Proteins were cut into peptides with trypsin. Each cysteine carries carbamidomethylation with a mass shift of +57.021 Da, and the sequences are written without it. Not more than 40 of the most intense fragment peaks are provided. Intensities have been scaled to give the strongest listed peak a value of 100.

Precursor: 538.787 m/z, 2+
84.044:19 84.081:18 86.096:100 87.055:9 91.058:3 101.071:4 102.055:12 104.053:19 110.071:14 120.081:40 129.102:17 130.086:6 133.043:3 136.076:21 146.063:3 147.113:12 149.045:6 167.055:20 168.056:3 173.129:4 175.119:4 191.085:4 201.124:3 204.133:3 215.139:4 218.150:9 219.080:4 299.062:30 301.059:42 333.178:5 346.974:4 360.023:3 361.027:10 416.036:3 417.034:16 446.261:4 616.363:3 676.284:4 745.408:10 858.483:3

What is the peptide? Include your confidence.
  MSIEAVIDAK (0.99)

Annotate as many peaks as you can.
{"84.044": "Imm-E-18", "84.081": "Imm-K-17", "86.096": "Imm-L/I", "102.055": "Imm-E", "104.053": "Imm-M", "129.102": "y1-18", "130.086": "y1-17", "147.113": "y1", "191.085": "a2", "201.124": "y2-17", "218.150": "y2", "219.080": "b2", "333.178": "y3", "446.261": "y4", "616.363": "y6", "745.408": "y7", "858.483": "y8"}